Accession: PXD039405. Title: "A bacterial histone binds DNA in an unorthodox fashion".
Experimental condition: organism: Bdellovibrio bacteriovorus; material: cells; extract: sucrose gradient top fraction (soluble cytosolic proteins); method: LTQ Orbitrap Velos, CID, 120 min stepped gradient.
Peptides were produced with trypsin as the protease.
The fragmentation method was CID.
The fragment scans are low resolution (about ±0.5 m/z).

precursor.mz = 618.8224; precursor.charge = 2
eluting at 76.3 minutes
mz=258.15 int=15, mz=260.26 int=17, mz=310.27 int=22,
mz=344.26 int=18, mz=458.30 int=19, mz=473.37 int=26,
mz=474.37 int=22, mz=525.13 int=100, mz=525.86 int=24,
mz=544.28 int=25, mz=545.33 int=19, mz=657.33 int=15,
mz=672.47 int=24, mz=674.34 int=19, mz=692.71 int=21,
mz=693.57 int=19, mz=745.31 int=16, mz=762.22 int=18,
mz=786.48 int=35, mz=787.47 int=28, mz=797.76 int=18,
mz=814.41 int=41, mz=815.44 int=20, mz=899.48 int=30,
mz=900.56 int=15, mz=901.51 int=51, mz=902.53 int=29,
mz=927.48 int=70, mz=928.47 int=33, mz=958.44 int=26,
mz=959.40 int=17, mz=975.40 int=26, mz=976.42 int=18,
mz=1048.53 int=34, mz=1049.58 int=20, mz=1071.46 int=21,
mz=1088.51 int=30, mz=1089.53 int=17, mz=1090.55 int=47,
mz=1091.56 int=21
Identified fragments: 310.27 (y(2)) | 525.86 (y(8)++) | 458.30 (b(3)) | 814.41 (b(6)) | 927.48 (b(7)) | 1090.55 (b(8)) | 815.44 (b(6) isotope) | 928.47 (b(7) isotope) | 1091.56 (b(8) isotope)
Best match: WRDEINIYK
Chance of being right: 95%
Mods: none | Monoisotopic mass: 1235.6299 Da | Explained intensity: 27% | Bond coverage: 5 of 8 | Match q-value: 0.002 | Neutral mass: 1235.630 Da | Residues whose order the peaks leave open: R2-D3, E4-N6